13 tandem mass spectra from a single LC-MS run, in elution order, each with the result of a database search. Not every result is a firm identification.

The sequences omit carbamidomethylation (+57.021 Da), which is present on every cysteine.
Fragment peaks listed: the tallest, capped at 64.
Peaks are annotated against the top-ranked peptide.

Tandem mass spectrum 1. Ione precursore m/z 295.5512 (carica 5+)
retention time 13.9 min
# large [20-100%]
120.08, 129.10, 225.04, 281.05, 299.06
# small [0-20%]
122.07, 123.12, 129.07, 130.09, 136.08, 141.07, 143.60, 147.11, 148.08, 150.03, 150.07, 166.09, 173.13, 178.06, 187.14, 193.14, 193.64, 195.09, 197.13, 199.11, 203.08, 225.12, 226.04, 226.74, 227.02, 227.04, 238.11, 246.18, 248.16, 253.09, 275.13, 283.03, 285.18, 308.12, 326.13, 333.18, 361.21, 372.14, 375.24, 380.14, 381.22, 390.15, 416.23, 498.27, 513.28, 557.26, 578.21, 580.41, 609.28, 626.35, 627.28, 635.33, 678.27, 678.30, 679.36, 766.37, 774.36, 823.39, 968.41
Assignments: 147.11 -> y1 | 246.18 -> y2 | 361.21 -> y3 | 498.27 -> y4 | 635.33 -> y5 | 766.37 -> y6 | 823.39 -> y7 | 129.10 -> y1-H2O | 130.09 -> y1-NH3 | 225.12 -> b2-H2O
Candidates, best first: {"ELGHTLGMHHDVK": "strong, 90%"}
Cleavages seen: 7 of 12
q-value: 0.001
Source protein: Snake venom metalloproteinase (A0A1L8D646)
Termini: one end was not made by the enzyme

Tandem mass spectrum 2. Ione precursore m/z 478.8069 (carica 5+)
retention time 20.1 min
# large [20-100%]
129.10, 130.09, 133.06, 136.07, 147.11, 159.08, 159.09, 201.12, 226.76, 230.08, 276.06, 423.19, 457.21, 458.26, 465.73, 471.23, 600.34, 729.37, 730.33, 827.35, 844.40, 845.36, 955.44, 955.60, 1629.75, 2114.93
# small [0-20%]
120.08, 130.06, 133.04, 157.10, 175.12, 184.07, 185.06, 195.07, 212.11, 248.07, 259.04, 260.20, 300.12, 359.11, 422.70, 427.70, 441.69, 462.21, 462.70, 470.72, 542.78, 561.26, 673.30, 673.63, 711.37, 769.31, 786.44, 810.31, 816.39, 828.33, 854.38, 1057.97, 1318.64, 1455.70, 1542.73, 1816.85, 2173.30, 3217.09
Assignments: 147.11 -> y1 | 260.20 -> y2 | 1318.64 -> y10 | 1455.70 -> y11 | 1542.73 -> y12 | 1629.75 -> y13 | 673.30 -> y16³⁺ | 2114.93 -> y17 | 1057.97 -> y17²⁺ | 276.06 -> b2 | 129.10 -> y1-H2O | 130.09 -> y1-NH3 | 248.07 -> a2 | 300.12 -> internal-PSD | 120.08 -> imm. F | 133.04 -> imm. C(cam) | 136.07 -> imm. Y | 159.09 -> imm. W
Candidates, best first: {"DCPSDWSSHEGHCYKHFIK": "strong, 90%"}
Cleavages seen: 8 of 18
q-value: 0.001
Termini: one end was not made by the enzyme

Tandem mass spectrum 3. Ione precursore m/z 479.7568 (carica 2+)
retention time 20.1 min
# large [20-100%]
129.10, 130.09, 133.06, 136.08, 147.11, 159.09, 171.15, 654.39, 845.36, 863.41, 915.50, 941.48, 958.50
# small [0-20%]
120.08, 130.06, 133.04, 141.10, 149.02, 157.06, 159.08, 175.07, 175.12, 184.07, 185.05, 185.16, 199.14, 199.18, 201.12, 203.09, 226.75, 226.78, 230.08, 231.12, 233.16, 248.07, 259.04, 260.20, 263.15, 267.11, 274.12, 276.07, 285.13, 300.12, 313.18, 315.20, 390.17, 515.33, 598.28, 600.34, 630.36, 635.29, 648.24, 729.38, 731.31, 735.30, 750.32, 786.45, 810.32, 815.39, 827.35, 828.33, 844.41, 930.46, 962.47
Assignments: nothing assigned
Candidates, best first: not identified

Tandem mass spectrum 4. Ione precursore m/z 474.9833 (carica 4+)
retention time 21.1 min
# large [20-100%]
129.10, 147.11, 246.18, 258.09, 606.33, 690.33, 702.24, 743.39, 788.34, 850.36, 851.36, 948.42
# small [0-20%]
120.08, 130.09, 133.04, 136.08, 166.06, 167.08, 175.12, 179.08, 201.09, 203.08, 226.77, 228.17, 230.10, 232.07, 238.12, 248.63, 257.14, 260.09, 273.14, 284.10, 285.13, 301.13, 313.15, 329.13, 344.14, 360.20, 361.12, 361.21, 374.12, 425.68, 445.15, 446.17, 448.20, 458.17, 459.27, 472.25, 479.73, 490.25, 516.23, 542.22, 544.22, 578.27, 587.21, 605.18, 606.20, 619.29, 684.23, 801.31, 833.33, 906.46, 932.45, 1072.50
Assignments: 175.12 -> y1 | 238.12 -> y6³⁺ | 248.63 -> b4²⁺ | 313.15 -> b5²⁺ | 479.73 -> b8²⁺ | 1072.50 -> b9 | 136.08 -> imm. Y
Candidates, best first: {"RMAHELGYNLGIDHDR": "weak, 40%"}

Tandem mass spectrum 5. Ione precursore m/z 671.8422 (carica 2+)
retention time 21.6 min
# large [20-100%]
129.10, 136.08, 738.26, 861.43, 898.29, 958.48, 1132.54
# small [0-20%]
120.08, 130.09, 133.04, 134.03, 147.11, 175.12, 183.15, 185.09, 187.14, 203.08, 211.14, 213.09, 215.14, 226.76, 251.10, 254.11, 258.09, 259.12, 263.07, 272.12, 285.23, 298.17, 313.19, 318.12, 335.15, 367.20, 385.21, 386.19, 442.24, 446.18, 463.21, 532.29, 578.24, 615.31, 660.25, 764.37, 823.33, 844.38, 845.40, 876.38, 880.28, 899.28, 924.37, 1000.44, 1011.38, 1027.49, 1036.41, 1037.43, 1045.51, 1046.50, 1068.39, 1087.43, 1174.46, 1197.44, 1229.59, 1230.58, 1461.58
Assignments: 175.12 -> y1 | 335.15 -> y2 | 764.37 -> y7 | 861.43 -> y8 | 958.48 -> y9 | 1045.51 -> y10 | 1132.54 -> y11 | 1229.59 -> y12 | 615.31 -> y12²⁺ | 211.14 -> b2 | 298.17 -> b3 | 385.21 -> b4 | 318.12 -> y2-NH3 | 1027.49 -> y10-H2O | 367.20 -> b4-H2O | 183.15 -> a2 | 185.09 -> internal-PS | 254.11 -> internal-PSS-H2O | 272.12 -> internal-PSS | 133.04 -> imm. C(cam)
Candidates, best first: {"LPSSPPSVGSVCR": "very strong, 99%"}
Cleavages seen: 8 of 12
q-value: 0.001
Termini: one end was not made by the enzyme

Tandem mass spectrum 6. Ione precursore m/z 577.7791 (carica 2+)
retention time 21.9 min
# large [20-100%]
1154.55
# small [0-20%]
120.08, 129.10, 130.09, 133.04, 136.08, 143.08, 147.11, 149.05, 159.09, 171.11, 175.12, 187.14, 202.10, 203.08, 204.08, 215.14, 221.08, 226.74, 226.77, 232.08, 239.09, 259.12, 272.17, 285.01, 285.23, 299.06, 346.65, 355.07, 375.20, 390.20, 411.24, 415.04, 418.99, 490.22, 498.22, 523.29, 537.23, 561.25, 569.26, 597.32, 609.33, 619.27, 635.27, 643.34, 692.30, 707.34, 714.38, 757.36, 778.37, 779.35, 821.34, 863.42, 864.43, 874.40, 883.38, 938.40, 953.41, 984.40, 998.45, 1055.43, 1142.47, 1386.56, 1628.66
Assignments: 147.11 -> y1 | 390.20 -> y4 | 537.23 -> y5 | 707.34 -> y7 | 778.37 -> y8 | 938.40 -> y9 | 215.14 -> b2 | 129.10 -> y1-H2O | 130.09 -> y1-NH3 | 643.34 -> y7-CH4SO | 714.38 -> y8-CH4SO | 874.40 -> y9-CH4SO | 187.14 -> a2 | 133.04 -> imm. C(cam)
Candidates, best first: {"TLCAGIM(ox)EGGK isolated at M+2": "moderate, 75%"}

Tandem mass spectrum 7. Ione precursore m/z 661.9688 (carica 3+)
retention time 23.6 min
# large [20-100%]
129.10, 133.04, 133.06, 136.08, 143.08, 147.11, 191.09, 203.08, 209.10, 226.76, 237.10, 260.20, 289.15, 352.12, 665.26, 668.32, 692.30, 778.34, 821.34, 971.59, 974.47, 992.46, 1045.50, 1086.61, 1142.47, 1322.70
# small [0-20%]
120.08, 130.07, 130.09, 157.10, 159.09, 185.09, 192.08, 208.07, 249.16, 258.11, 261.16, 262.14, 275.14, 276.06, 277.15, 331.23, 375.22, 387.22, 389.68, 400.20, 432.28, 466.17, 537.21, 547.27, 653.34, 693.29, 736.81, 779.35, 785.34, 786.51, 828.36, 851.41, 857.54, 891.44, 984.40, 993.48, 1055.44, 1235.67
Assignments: 147.11 -> y1 | 668.32 -> y6 | 828.36 -> y7 | 851.41 -> b8 | 993.48 -> b10 | 129.10 -> y1-H2O | 130.09 -> y1-NH3 | 785.34 -> b15-H2O²⁺ | 133.04 -> imm. C(cam) | 136.08 -> imm. Y
Candidates, best first: {"KSYLAGCAAAYCPSSSYK": "moderate, 80%"}

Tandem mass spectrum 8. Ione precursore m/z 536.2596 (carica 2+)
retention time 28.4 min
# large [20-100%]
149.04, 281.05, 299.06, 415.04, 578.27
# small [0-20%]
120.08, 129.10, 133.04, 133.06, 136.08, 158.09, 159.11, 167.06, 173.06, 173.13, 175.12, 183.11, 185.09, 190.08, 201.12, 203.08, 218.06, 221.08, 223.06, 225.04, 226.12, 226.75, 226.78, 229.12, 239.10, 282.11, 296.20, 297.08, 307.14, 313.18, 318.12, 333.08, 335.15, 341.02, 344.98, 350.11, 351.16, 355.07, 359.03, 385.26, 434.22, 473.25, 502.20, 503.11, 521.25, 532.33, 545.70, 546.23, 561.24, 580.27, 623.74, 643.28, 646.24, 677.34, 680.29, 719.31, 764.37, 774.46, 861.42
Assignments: 133.06 -> y1 | 190.08 -> y2 | 350.11 -> y3 | 546.23 -> y5 | 643.28 -> y6 | 229.12 -> b2 | 173.06 -> y2-NH3 | 333.08 -> y3-NH3 | 201.12 -> a2 | 133.04 -> imm. C(cam)
Candidates, best first: {"DIISPPVCGN": "moderate, 75%"}

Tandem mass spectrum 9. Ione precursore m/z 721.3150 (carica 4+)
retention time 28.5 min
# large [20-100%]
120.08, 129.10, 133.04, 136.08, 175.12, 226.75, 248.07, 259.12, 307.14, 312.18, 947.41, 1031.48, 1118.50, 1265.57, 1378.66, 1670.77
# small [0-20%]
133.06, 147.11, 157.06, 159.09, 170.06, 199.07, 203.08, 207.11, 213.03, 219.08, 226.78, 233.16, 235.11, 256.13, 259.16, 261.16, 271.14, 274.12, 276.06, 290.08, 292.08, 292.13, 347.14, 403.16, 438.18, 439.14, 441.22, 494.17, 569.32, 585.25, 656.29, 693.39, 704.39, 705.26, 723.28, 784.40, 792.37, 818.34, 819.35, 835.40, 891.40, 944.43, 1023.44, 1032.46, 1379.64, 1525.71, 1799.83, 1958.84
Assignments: 175.12 -> y1 | 312.18 -> y2 | 441.22 -> y3 | 569.32 -> y4 | 784.40 -> y6 | 944.43 -> y7 | 1031.48 -> y8 | 1118.50 -> y9 | 1265.57 -> y10 | 1378.66 -> y11 | 1525.71 -> y12 | 835.40 -> y14²⁺ | 1958.84 -> y16 | 1023.44 -> y17²⁺ | 248.07 -> b2 | 347.14 -> b3 | 494.17 -> b4 | 723.28 -> b7 | 891.40 -> y15-NH3²⁺ | 705.26 -> b7-H2O | 818.34 -> b8-H2O | 207.11 -> internal-SF-CO | 219.08 -> internal-M(ox)A | 233.16 -> internal-FL-CO | 235.11 -> internal-SF | 261.16 -> internal-FL | 274.12 -> internal-GSF-H2O | 290.08 -> internal-CE | 292.13 -> internal-GSF | 120.08 -> imm. F | 133.04 -> imm. C(cam) | 819.35 -> b8-H2O isotope
Candidates, best first: {"SCVM(ox)AGTLSCEGSFLFSSCSQKEHR isolated at M+1": "very strong, 99%"}
Cleavages seen: 18 of 24
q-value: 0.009
Source protein: Snake venom metalloproteinase (A0A1L8D5X9)

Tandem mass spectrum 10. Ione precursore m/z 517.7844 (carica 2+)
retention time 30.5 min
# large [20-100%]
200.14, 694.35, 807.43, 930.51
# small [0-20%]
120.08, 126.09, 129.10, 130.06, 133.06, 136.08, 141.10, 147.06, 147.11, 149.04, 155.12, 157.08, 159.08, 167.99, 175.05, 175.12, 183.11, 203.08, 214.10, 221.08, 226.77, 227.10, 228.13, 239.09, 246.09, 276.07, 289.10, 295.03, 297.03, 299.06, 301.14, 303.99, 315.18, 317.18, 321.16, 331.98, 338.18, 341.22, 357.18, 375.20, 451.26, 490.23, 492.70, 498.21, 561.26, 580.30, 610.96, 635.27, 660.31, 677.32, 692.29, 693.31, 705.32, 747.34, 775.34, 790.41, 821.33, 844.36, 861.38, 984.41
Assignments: 175.12 -> y1 | 338.18 -> y2 | 451.26 -> y3 | 580.30 -> y4 | 694.35 -> y5 | 807.43 -> y6 | 228.13 -> b2 | 341.22 -> b3 | 321.16 -> y2-NH3 | 677.32 -> y5-NH3 | 790.41 -> y6-NH3 | 200.14 -> a2 | 357.18 -> internal-LNE | 136.08 -> imm. Y
Candidates, best first: {"NILNEIYR": "very strong, 99%"}
Cleavages seen: 6 of 7
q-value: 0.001
Termini: one end was not made by the enzyme

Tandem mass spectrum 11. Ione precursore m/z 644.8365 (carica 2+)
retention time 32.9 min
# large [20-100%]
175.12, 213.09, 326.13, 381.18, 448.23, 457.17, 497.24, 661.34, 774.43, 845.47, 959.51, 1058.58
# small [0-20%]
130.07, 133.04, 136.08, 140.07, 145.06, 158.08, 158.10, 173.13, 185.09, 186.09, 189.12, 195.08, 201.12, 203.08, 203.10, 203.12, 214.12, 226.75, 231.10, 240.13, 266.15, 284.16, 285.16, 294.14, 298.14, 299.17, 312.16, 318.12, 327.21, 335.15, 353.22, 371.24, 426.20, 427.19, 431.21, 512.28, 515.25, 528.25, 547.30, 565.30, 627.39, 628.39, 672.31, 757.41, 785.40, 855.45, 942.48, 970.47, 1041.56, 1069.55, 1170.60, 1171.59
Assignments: 175.12 -> y1 | 335.15 -> y2 | 448.23 -> y3 | 547.30 -> y4 | 661.34 -> y5 | 774.43 -> y6 | 845.47 -> y7 | 959.51 -> y8 | 1058.58 -> y9 | 231.10 -> b2 | 515.25 -> b5 | 318.12 -> y2-NH3 | 431.21 -> y3-NH3 | 757.41 -> y6-NH3 | 942.48 -> y8-NH3 | 1041.56 -> y9-NH3 | 213.09 -> b2-H2O | 312.16 -> b3-H2O | 426.20 -> b4-H2O | 427.19 -> b4-NH3 | 497.24 -> b5-H2O | 203.10 -> a2 | 173.13 -> internal-TV-CO | 186.09 -> internal-NA | 201.12 -> internal-TV | 214.12 -> internal-VN | 285.16 -> internal-VNA | 299.17 -> internal-NAL | 327.21 -> internal-LNV | 133.04 -> imm. C(cam)
Candidates, best first: {"ETVNALNVICR": "very strong, 99%"}
Cleavages seen: 9 of 10
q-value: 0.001
Termini: one end was not made by the enzyme

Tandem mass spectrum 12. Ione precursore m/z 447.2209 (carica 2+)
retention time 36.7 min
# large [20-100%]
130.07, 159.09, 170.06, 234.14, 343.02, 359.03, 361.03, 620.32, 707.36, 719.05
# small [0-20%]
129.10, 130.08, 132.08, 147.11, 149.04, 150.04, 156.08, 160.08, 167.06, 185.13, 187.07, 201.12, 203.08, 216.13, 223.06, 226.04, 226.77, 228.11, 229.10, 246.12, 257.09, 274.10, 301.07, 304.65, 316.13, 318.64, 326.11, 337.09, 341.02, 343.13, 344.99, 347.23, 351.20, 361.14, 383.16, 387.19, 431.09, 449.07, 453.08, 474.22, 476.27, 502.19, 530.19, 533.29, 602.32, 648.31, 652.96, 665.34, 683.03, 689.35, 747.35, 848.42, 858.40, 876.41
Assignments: 147.11 -> y1 | 234.14 -> y2 | 347.23 -> y3 | 476.27 -> y4 | 533.29 -> y5 | 620.32 -> y6 | 707.36 -> y7 | 129.10 -> y1-H2O | 130.08 -> y1-NH3 | 216.13 -> y2-H2O | 602.32 -> y6-H2O | 689.35 -> y7-H2O | 246.12 -> a2 | 274.10 -> internal-SGE | 361.14 -> internal-SSGE | 387.19 -> internal-SGEL | 159.09 -> imm. W
Candidates, best first: {"WSSGELSK": "very strong, 99%"}
Cleavages seen: 7 of 7
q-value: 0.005
Source protein: BATXSVMPII5 (A0A1L8D675)
Termini: one end was not made by the enzyme

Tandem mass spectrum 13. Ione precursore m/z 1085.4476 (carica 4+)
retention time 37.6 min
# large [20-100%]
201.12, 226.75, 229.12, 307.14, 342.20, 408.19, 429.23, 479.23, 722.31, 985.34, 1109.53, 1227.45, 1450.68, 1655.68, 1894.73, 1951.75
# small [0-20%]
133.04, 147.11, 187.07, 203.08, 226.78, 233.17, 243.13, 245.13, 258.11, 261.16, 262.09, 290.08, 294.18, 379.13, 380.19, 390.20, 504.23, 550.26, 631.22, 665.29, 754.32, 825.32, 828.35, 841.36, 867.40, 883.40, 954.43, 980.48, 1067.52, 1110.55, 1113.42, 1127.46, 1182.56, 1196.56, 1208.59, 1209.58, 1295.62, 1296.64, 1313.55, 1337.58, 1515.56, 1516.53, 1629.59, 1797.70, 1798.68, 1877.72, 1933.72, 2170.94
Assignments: 147.11 -> y1 | 307.14 -> y2 | 408.19 -> y3 | 479.23 -> y4 | 550.26 -> y5 | 665.29 -> y6 | 825.32 -> y7 | 985.34 -> y8 | 1113.42 -> y9 | 1227.45 -> y10 | 1515.56 -> y12 | 1629.59 -> y13 | 1894.73 -> y16 | 1951.75 -> y17 | 229.12 -> b2 | 342.20 -> b3 | 429.23 -> b4 | 1182.56 -> b11 | 1295.62 -> b12 | 1877.72 -> y16-NH3 | 1933.72 -> y17-H2O | 201.12 -> a2 | 187.07 -> internal-GE | 243.13 -> internal-EL | 258.11 -> internal-DAA | 262.09 -> internal-TC | 290.08 -> internal-EC | 294.18 -> internal-PPV | 380.19 -> internal-PPAN | 133.04 -> imm. C(cam)
Candidates, best first: {"DIISPPVCGNELLEVGEECDCGPPANCQNQCCDAATCK isolated at M+1": "very strong, 99%"}
Cleavages seen: 19 of 37
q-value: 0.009
Source protein: Snake venom metalloproteinase (A0A1L8D646)

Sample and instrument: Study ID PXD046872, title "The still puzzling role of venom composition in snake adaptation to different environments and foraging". Conditions of this sample: material: venom (pooled per species); extract: in-solution tryptic digest (FASP); setting: wild-caught, Amazon rainforest. Proteins were proteolysed with trypsin. Source instrument: Orbitrap Exploris 480.